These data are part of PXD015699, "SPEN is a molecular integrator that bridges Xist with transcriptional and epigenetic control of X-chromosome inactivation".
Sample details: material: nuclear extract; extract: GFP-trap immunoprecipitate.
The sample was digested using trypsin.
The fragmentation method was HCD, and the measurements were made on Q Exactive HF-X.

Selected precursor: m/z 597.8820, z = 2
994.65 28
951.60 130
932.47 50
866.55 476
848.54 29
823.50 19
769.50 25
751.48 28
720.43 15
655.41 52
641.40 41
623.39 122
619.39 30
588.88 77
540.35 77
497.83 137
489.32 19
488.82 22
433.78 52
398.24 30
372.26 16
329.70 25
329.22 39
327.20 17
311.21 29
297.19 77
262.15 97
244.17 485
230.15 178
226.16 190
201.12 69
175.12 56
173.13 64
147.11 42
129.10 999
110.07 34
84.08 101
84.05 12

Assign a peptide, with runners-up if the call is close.
VTKPKTPAKPK (prob. 99%)

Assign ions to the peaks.
129.10 y1-H2O, 244.17 y2, 866.55 y8, 226.16 y2-H2O, 230.15 internal-TK, 497.83 y9 2+, 951.60 b9, 623.39 y6-H2O, 84.08 immonium K-NH3, 297.19 internal-PAK, 588.88 parent-H2O 2+, 540.35 y5, 201.12 b2, 173.13 a2, 433.78 y8 2+, 655.41 b6, 147.11 y1, 641.40 y6, 329.22 b3, 398.24 internal-KTPA, 848.54 y8-H2O, 311.21 b3-H2O, 751.48 y7-H2O, 994.65 y9, 769.50 y7, 488.82 y9-H2O 2+, 489.32 y9-NH3 2+, 823.50 b8, 327.20 internal-TKP, 372.26 y3

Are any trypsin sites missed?
Yes: after K5 (1 in all).

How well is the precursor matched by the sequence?
The error is -0.1 ppm, given a calculated m/z of 597.8821.